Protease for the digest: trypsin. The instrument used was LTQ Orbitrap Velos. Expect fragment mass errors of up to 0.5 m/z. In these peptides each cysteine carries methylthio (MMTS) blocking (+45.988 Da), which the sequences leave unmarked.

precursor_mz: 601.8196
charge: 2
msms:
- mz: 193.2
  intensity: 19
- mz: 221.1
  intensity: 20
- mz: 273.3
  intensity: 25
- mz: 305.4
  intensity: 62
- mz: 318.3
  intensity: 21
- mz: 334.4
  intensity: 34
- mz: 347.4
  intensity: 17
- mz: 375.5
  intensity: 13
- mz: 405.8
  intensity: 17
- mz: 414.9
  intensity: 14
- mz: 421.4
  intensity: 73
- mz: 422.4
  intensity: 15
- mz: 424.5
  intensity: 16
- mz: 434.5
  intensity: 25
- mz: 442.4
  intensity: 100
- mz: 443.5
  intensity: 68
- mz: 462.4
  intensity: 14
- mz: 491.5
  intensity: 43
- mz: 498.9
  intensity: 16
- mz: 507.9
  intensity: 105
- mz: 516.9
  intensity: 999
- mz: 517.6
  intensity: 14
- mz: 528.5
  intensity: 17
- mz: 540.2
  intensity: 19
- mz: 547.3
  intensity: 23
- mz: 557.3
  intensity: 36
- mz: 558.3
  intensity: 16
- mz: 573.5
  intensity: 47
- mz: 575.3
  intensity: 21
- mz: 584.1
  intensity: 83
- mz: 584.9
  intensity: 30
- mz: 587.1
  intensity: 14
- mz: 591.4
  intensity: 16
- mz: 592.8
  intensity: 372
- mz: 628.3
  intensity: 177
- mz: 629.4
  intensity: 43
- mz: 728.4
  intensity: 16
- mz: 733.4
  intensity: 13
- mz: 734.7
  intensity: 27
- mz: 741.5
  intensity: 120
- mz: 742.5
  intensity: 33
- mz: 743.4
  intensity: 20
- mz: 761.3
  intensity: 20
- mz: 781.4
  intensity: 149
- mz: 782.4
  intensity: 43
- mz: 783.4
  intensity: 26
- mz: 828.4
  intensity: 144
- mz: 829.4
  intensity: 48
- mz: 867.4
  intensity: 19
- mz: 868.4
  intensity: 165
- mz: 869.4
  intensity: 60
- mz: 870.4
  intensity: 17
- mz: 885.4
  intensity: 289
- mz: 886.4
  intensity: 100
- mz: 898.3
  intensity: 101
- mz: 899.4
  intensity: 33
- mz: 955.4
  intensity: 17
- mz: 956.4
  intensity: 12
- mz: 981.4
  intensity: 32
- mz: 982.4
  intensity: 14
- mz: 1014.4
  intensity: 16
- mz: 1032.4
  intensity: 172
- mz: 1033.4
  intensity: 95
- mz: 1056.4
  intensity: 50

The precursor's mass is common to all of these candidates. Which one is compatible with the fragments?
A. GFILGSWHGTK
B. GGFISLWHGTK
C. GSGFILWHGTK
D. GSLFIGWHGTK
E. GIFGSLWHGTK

Result: E, GIFGSLWHGTK.

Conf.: 99%
Matched peaks: b3 = 318.3, y4 = 442.4, y9-H2O^2 = 507.9, y9^2 = 516.9, a6 = 547.3, b6-H2O = 557.3, b6-H2O M+1 = 558.3, y10^2 = 573.5, b6 = 575.3, p-H2O^2 = 592.8, y5 = 628.3, y5 M+1 = 629.4, y6 = 741.5, y6 M+1 = 742.5, b7 = 761.3, y7 = 828.4, y7 M+1 = 829.4, y8-NH3 = 868.4, y8-NH3 M+1 = 869.4, y8 = 885.4, y8 M+1 = 886.4, b8 = 898.3, b8 M+1 = 899.4, y9 = 1032.4, y9 M+1 = 1033.4, b10 = 1056.4